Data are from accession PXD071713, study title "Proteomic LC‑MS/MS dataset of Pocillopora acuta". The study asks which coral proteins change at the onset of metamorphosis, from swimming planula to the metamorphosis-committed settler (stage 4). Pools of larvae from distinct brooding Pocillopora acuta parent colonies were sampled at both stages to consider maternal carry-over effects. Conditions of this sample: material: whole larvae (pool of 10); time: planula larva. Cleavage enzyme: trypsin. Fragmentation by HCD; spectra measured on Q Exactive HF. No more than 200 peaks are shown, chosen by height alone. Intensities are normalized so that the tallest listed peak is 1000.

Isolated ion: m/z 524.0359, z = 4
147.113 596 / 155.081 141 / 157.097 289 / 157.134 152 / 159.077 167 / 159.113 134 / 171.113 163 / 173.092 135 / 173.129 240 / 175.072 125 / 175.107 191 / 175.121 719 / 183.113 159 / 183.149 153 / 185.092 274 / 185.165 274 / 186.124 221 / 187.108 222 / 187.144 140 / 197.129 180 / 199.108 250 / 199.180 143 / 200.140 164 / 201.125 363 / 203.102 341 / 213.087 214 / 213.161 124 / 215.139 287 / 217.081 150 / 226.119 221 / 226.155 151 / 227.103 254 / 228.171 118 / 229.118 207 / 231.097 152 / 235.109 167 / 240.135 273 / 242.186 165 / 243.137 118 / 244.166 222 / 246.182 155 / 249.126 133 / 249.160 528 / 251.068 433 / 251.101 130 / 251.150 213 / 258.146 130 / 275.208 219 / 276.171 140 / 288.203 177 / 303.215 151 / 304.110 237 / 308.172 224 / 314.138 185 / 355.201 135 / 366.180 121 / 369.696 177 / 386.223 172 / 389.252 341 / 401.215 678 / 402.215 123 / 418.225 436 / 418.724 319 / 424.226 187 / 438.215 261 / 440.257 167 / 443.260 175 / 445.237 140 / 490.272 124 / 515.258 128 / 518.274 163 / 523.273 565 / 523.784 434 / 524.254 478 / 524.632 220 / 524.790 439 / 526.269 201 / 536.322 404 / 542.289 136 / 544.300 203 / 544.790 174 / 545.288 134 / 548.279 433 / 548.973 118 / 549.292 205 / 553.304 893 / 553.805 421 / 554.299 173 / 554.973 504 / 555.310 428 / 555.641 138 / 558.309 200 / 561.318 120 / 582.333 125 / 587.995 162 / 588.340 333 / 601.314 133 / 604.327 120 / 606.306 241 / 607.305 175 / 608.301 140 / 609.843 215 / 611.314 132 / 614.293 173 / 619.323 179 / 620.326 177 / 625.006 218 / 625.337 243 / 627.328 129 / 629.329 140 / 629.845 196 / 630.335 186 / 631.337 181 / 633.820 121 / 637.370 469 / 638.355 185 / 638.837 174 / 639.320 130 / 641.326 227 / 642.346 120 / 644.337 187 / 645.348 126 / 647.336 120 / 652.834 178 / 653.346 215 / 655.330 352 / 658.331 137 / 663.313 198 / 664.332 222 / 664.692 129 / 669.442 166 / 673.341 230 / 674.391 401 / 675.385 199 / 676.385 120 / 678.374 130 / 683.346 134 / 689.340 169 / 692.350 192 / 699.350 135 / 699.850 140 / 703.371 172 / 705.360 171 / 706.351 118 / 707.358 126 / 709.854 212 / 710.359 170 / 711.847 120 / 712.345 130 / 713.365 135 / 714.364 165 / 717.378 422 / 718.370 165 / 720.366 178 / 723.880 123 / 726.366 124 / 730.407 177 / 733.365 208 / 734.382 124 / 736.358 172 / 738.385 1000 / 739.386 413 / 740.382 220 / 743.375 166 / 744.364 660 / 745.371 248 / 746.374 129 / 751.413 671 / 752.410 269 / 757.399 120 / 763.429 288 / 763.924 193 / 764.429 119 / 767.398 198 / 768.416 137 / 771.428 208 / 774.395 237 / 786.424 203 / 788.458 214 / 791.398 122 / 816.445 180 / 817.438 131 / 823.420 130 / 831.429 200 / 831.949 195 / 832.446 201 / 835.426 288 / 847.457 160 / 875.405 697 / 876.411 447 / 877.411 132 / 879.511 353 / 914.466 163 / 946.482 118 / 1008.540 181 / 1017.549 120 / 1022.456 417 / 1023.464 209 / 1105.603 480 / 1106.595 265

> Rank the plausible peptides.
1. TTEVHGLHLPEKNTFTIR	0.99

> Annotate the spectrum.
175.107 = a2, 175.121 = y1, 185.092 = b2-H2O, 186.124 = y3-H2O 2+, 203.102 = b2, 288.203 = y2, 308.172 = internal HGL, 314.138 = b3-H2O, 366.180 = internal EVH, 369.696 = b7 2+, 389.252 = y3, 438.215 = b8 2+, 440.257 = y7 2+, 490.272 = y12 3+, 536.322 = y4, 544.300 = y9-H2O 2+, 544.790 = y9-NH3 2+, 545.288 = y9-NH3 2+ iso1, 553.304 = y9 2+, 553.805 = y9 2+ iso1, 554.973 = y14 3+, 555.310 = y14 3+ iso1, 555.641 = y14 3+ iso2, 587.995 = y15 3+, 609.843 = y10 2+, 637.370 = y5, 664.692 = y17 3+, 678.374 = y11 2+, 720.366 = b7-H2O, 734.382 = y6-NH3, 738.385 = b7, 739.386 = b7 iso1, 751.413 = y6, 752.410 = y6 iso1, 763.429 = y13 2+, 763.924 = y13 2+ iso1, 764.429 = y13 2+ iso2, 831.949 = y14 2+, 832.446 = y14 2+ iso1, 879.511 = y7, 1008.540 = y8, 1105.603 = y9

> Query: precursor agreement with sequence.
The calculated m/z is 524.0339, so the error is +3.8 ppm.

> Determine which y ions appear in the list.
y1, y2, y3, y4, y5, y6, y7, y8, y9, y10, y11, y12, y13, y14, y15 and y17.

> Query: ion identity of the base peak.
The ion b7 accounts for m/z 738.385: the first 7 residues (TTEVHGL), charge 1+.